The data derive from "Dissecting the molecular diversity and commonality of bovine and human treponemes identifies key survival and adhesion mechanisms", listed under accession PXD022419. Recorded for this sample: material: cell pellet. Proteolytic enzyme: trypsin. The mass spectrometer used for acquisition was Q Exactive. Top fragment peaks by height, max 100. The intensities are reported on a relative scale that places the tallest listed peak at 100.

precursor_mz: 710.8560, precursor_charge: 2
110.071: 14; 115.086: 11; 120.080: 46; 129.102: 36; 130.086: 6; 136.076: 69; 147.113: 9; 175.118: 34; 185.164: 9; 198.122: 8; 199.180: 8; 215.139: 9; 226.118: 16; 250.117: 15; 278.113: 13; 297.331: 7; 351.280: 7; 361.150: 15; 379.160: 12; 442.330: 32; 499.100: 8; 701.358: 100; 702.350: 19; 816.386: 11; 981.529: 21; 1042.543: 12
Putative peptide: NYTLLDPETGAAR
Chance of being right: 0.90
Other possibilities: none close
Modifications: none
Monoisotopic mass: 1419.6994 Da
Precursor mass error: -1.4 ppm
Intensity explained: 56%
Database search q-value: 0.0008
Source protein: Peptidase family U32 C-terminal domain-containing protein (HMPREF9195_01264, A0AA87NQG6)
Residues: 367-379
Measured neutral mass: 1419.697 Da
Order not fixed by the main ion series: N1-Y2, P7-A12
Annotated peaks:
136.08: immonium Y
175.12: y1
215.14: TL internal
250.12: a2
278.11: b2
361.15: b3-H2O
379.16: b3
701.36: y7
702.35: parent-NH3(2+)
816.39: y8
1042.54: y10